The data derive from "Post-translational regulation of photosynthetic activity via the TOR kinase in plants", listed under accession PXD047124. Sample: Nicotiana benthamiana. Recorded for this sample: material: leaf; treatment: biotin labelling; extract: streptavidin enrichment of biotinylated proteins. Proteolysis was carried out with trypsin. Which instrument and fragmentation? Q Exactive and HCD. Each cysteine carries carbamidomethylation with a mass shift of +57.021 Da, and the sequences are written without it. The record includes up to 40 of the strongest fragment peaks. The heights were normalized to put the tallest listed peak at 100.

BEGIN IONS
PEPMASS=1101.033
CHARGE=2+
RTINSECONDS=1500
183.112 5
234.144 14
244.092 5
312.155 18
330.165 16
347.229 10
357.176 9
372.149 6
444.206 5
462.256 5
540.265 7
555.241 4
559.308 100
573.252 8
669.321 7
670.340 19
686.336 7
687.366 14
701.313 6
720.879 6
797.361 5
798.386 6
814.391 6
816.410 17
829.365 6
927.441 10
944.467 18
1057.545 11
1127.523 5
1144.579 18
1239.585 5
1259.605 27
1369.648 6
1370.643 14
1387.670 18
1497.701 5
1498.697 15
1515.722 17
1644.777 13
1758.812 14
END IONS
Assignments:
y2 +SK 234.144
y3 +L 347.229
y4 +D 462.256
y5 +P 559.308
y6 +Q 687.366
y7 +E 816.410
y8 +Q 944.467
y9 +L 1057.545
y10 +S 1144.579
y11 +D 1259.605
y12 +Q 1387.670
y13 +Q 1515.722
y14 +E 1644.777
y15 +N 1758.812
b3 +ISE 330.165
b6 +LNE 686.336
b7 +Q 814.391
y6-NH3 670.340
y8-NH3 927.441
y12-H2O 1369.648
y12-NH3 1370.643
y13-NH3 1498.697
b2-H2O 183.112
b3-H2O 312.155
b5-NH3 540.265
b7-NH3 797.361
b11-H2O 1239.585
NE internal 244.092
ELN internal 357.176
NEQ internal 372.149
SELN internal 444.206
Candidate: ISELNEQQDSLQEQPDLSK
P(correct): 99%
Chemical formula: C91H149N25O38; Theoretical neutral mass: 2200.0495 Da; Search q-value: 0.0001